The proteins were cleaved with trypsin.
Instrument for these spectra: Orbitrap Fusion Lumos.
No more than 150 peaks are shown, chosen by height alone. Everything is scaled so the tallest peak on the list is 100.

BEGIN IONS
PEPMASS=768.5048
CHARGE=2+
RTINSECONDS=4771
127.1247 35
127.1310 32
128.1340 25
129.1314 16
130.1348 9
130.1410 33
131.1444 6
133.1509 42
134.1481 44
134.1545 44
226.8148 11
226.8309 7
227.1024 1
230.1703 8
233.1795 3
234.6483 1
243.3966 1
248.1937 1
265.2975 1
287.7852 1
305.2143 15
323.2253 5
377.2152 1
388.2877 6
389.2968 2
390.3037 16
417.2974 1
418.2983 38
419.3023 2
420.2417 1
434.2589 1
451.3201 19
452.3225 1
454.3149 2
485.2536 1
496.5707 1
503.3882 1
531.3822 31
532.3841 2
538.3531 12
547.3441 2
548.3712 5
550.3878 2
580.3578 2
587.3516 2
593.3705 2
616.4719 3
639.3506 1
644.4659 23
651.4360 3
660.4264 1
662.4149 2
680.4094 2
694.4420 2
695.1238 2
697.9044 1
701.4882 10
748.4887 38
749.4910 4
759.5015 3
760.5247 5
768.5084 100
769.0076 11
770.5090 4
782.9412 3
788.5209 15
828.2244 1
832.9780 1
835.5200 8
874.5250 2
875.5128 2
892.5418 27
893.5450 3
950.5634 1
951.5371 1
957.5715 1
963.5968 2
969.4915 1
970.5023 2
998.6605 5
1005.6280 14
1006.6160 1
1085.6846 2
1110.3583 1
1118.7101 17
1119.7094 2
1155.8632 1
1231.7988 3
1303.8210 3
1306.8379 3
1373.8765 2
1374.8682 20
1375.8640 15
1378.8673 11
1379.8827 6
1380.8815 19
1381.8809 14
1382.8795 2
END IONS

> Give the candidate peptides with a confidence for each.
[TMTpro]-ILIGSPLSK[TMTpro]
Confidence: 99%
Lower-ranked matches: n/a

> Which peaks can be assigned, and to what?
127.12: reporter ion
127.13: reporter ion
128.13: reporter ion
129.13: reporter ion
130.13: reporter ion
130.14: reporter ion
131.14: reporter ion
133.15: reporter ion
134.15: reporter ion
134.15: reporter ion
305.21: intact tag
390.30: a1
418.30: b1
419.30: b1 M+1
451.32: y1
452.32: y1 M+1
503.39: a2
531.38: b2
532.38: b2 M+1
538.35: y2
616.47: a3
644.47: b3
651.44: y3
701.49: b4
748.49: y4
749.49: y4 M+1
759.50: precursor-H2O²⁺
760.52: a5
768.51: precursor²⁺
769.01: precursor²⁺ M+1
770.51: b5-H2O
788.52: b5
835.52: y5
874.53: y6-H2O
875.51: y6-NH3
892.54: y6
893.55: y6 M+1
998.66: b7
1005.63: y7
1085.68: b8
1118.71: y8
1119.71: y8 M+1

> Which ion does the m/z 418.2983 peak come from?
Identity of m/z 418.2983: b1 - the first residue (I), charge 1+.

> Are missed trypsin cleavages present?
No missed sites.

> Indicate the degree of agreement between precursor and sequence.
Calculated m/z 768.5045 implies an error of +0.4 ppm.